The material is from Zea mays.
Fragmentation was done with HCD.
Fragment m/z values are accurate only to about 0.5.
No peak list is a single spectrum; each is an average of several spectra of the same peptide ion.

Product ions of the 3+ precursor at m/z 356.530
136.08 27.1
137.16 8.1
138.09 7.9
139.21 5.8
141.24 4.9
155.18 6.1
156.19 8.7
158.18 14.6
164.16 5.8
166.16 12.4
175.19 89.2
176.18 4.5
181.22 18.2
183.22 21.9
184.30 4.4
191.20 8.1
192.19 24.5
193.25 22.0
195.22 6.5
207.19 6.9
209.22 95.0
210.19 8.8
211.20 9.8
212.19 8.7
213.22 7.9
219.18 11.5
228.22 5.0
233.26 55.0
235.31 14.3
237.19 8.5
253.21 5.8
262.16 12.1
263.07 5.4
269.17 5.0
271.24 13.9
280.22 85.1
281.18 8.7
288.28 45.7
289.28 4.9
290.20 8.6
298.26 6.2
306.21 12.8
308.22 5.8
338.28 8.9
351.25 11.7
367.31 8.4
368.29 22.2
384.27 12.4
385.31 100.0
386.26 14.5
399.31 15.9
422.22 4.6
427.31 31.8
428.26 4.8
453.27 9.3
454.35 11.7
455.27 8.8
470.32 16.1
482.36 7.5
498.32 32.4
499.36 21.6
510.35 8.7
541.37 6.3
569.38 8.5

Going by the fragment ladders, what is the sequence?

Converting the precursor at m/z 356.530 (3+) to neutral mass gives 1066.568 Da.

y series read C-terminus first; origin at water plus a proton (19.018):
y1 175.19: +156.17 = R
y2 288.28: +113.09 = L/I
y3 385.31: +97.03 = P
Gap from the last y ion to MH+: 682.27 = residues left unassigned

Here is the b series, read from the N-terminus and starting from a proton (1.007):
b2 209.22: +208.21 = a gap (could be A + H, in either order)
b3 280.22: +71.00 = A
b4 427.31: +147.09 = F
b5 498.32: +71.01 = A
b6 569.38: +71.06 = A

Given the precursor mass, the b ion at 569.38 and the y ion at 385.31 break bonds that are 113.89 apart: N

Putting the steps together: [208.21]AFAANPLR. This is not a full sequence. L = Leu or Ile.

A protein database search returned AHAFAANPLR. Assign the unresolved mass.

The gap of 208.21 is AH, calculated 208.096.
The whole peptide comes to 1066.567 Da, against 1066.568 measured.

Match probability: 99%
Fragment ions: 175.19 (y1), 288.28 (y2), 385.31 (y3), 209.22 (b2), 280.22 (b3), 427.31 (b4), 498.32 (b5), 569.38 (b6), 158.18 (y1-NH3), 271.24 (y2-NH3), 367.31 (y3-H2O), 368.29 (y3-NH3), 482.36 (y4-NH3), 191.20 (b2-H2O), 262.16 (b3-H2O), 181.22 (a2), 399.31 (a4), 386.26 (y3 isotope), 428.26 (b4 isotope)